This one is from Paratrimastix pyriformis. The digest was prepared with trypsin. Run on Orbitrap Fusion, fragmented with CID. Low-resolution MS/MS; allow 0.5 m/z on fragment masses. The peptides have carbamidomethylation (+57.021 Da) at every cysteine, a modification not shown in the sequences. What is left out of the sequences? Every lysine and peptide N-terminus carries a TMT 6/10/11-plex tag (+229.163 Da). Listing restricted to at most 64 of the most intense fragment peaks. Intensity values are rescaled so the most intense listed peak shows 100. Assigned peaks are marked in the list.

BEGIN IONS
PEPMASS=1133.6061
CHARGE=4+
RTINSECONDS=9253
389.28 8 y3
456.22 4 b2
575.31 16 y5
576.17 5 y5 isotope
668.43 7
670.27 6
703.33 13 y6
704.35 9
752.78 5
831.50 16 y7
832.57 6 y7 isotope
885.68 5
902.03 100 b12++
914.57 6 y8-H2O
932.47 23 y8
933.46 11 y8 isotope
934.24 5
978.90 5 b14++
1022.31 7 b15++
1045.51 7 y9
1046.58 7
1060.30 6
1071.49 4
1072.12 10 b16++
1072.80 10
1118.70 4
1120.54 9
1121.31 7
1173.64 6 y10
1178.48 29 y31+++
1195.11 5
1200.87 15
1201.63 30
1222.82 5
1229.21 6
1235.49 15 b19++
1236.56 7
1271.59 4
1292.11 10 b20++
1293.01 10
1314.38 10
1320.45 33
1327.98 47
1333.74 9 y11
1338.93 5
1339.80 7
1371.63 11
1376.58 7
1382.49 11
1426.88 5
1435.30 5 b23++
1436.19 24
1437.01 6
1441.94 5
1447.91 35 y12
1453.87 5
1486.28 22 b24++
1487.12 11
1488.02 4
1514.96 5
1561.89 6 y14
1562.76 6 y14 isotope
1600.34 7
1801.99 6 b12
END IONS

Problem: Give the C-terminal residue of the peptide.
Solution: Arginine (R).

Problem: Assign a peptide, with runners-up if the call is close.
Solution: ILITTPMVQSMKPGSVIVDLASETGGNCQLTQQGETIR
Est. probability: 99%

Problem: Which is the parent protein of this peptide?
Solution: NAD(P) transhydrogenase, mitochondrial (PAPYR_8461, B0F474), residues 806 to 843.

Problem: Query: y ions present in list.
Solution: y3, y5, y6, y7, y8, y9, y10, y11, y12, y14 and y31.